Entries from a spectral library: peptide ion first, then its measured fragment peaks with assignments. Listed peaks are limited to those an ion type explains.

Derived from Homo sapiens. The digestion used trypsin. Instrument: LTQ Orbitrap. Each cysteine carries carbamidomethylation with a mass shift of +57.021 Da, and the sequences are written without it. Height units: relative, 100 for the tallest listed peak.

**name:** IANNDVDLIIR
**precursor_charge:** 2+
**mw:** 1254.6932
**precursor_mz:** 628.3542
# M/Z,height,assignment
87.056,24,Imm-N
157.133,76,a2
158.092,13,y1-17
175.119,55,y1
185.128,51,b2
186.087,20,int. AN
229.094,20,int. NN
288.202,49,y2
299.170,17,b3
344.120,20,int. NND
401.286,34,y3
514.369,78,y4
728.465,100,y6
843.492,60,y7
940.499,16,y8-17
957.532,57,y8
1054.555,34,y9-17
1071.576,83,y9
1125.590,20,y10-17
1142.615,45,y10
Confidence: 0.99

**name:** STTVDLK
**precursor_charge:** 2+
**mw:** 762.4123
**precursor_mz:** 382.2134
# M/Z,height,assignment
60.045,47,a1
72.081,9,Imm-V
74.060,21,Imm-T
84.081,16,Imm-K-17
86.097,13,Imm-L/I
129.102,34,y1-18
130.086,11,y1-17
147.112,38,y1
161.092,63,a2
171.076,15,b2-18
173.128,15,int. TV-28
183.112,3,int. TV-18
185.091,2,int. TT-18
189.086,34,b2
201.122,15,int. TV
203.102,5,int. TT
242.186,12,y2-18
260.196,100,y2
272.123,10,b3-18
298.138,6,int. TVD-18
316.149,38,int. TVD
373.208,2,parent-18^2+
375.223,32,y3
417.198,2,int. TTVD
474.292,20,y4
486.219,3,b5-18
575.338,59,y5
676.390,2,y6
Confidence: 0.99